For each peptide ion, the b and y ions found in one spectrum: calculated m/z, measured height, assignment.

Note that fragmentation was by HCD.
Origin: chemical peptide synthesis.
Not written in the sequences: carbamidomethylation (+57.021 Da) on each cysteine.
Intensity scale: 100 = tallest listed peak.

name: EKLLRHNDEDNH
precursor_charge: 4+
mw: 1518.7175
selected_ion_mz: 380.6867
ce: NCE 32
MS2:
156.077 [100] <y(1)>
270.120 [34] <y(2)>
371.229 [5] <b(3)>
383.839 [3] <y(9)+++>
385.147 [37] <y(3)>
389.240 [6] <b(6)++>
421.534 [9] <y(10)+++>
446.262 [7] <b(7)++>
514.189 [13] <y(4)>
575.255 [8] <y(9)++>
629.216 [9] <y(5)>
631.797 [3] <y(10)++>

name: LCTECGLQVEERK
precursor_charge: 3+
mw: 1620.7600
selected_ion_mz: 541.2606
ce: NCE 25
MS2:
147.113 [2] <y(1)>
274.122 [19] <b(2)>
303.214 [1] <y(2)>
394.717 [1] <y(6)++>
432.257 [2] <y(3)>
479.769 [2] <y(8)++>
559.785 [11] <y(9)++>
561.299 [5] <y(4)>
624.306 [11] <y(10)++>
660.367 [6] <y(5)>
674.830 [100] <y(11)++>
721.264 [3] <b(6)>
754.845 [40] <y(12)++>
788.426 [5] <y(6)>
834.348 [1] <b(7)>
958.532 [1] <y(8)>
1118.562 [2] <y(9)>

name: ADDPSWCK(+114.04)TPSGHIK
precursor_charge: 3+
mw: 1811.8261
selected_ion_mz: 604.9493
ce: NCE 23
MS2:
147.113 [2] <y(1)>
187.071 [22] <b(2)>
302.098 [26] <b(3)>
319.685 [12] <y(6)++>
399.151 [2] <b(4)>
454.277 [1] <y(4)>
486.183 [3] <b(5)>
491.277 [6] <y(8)++>
537.719 [3] <b(8)++>
541.309 [3] <y(5)>
571.293 [10] <y(9)++>
588.243 [13] <b(9)++>
638.362 [57] <y(6)>
664.332 [8] <y(10)++>
672.262 [6] <b(6)>
707.848 [12] <y(11)++>
739.410 [12] <y(7)>
756.375 [100] <y(12)++>
777.326 [2] <b(13)++>
813.888 [52] <y(13)++>
832.293 [4] <b(7)>
871.402 [15] <y(14)++>
981.548 [2] <y(8)>
1175.479 [3] <b(9)>

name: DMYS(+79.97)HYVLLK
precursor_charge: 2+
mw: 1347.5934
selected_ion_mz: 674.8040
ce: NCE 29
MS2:
147.113 [100] <y(1)>
247.075 [28] <b(2)>
260.197 [63] <y(2)>
373.281 [32] <y(3)>
472.349 [13] <y(4)>
617.291 [47] <y(9)++>
635.413 [22] <y(5)>
772.472 [16] <y(6)>
877.259 [14] <b(6)>
939.470 [26] <y(7)>
976.327 [40] <b(7)>
1089.411 [28] <b(8)>

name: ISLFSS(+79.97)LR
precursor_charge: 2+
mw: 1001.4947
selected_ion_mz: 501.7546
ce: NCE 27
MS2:
175.119 [8] <y(1)>
201.123 [71] <b(2)>
288.203 [16] <y(2)>
314.207 [9] <b(3)>
345.155 [6] <y(5)++>
401.697 [22] <y(6)++>
455.201 [7] <y(3)>
461.276 [3] <b(4)>
542.233 [37] <y(4)>
548.308 [1] <b(5)>
689.302 [87] <y(5)>
802.386 [73] <y(6)>
889.418 [100] <y(7)>

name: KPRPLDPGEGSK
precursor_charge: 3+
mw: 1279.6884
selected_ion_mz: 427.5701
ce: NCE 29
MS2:
147.113 [7] <y(1)>
226.155 [2] <b(2)>
234.145 [3] <y(2)>
287.645 [13] <y(6)++>
291.166 [9] <y(3)>
296.700 [2] <b(5)++>
354.214 [13] <b(6)++>
477.230 [8] <y(5)>
524.283 [2] <b(10)++>
528.278 [2] <y(10)++>
567.799 [7] <b(11)++>
574.283 [59] <y(6)>
576.804 [100] <y(11)++>
689.310 [2] <y(7)>
707.420 [11] <b(6)>
899.447 [7] <y(9)>

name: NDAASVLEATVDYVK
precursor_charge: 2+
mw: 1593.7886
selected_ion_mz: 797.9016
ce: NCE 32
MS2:
147.113 [46] <y(1)>
230.077 [97] <b(2)>
246.181 [7] <y(2)>
301.114 [100] <b(3)>
372.151 [21] <b(4)>
409.245 [24] <y(3)>
459.183 [11] <b(5)>
524.271 [27] <y(4)>
623.340 [17] <y(5)>
724.388 [24] <y(6)>
795.425 [35] <y(7)>
924.467 [51] <y(8)>
972.463 [8] <b(10)>
1037.551 [82] <y(9)>
1136.620 [27] <y(10)>
1223.652 [48] <y(11)>
1294.689 [33] <y(12)>

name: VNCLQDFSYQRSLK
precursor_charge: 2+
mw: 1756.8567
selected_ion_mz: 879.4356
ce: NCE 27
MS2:
147.113 [24] <y(1)>
214.119 [25] <b(2)>
260.197 [13] <y(2)>
347.229 [16] <y(3)>
374.149 [91] <b(3)>
487.233 [21] <b(4)>
503.330 [22] <y(4)>
615.292 [13] <b(5)>
631.389 [20] <y(5)>
692.865 [11] <y(11)++>
706.325 [8] <b(11)++>
730.319 [30] <b(6)>
749.841 [12] <b(12)++>
772.880 [98] <y(12)++>
794.452 [24] <y(6)>
806.383 [6] <b(13)++>
829.901 [62] <y(13)++>
877.387 [6] <b(7)>
881.484 [67] <y(7)>
1028.552 [100] <y(8)>
1143.579 [79] <y(9)>
1271.638 [83] <y(10)>
1384.722 [31] <y(11)>
1411.642 [9] <b(11)>
1544.753 [12] <y(12)>
1611.758 [15] <b(13)>

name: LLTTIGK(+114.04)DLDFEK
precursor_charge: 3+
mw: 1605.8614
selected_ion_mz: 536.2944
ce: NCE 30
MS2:
147.113 [29] <y(1)>
227.175 [56] <b(2)>
276.155 [8] <y(2)>
328.223 [11] <b(3)>
423.224 [23] <y(3)>
504.753 [12] <y(7)++>
533.264 [30] <y(8)++>
538.251 [29] <y(4)>
589.806 [57] <y(9)++>
640.330 [29] <y(10)++>
651.335 [28] <y(5)>
690.854 [79] <y(11)++>
747.396 [26] <y(12)++>
766.362 [63] <y(6)>
1008.500 [20] <y(7)>
1065.521 [100] <y(8)>
1178.605 [28] <y(9)>

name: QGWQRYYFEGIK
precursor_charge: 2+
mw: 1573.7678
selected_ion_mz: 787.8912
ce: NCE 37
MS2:
147.113 [100] <y(1)>
186.087 [15] <b(2)>
260.197 [18] <y(2)>
317.218 [35] <y(3)>
372.167 [13] <b(3)>
446.261 [23] <y(4)>
593.329 [15] <y(5)>
656.326 [14] <b(5)>
756.393 [7] <y(6)>
819.390 [7] <b(6)>
982.453 [25] <b(7)>
1075.557 [7] <y(8)>
1129.521 [17] <b(8)>
1258.564 [29] <b(9)>
1315.585 [57] <b(10)>
1428.670 [7] <b(11)>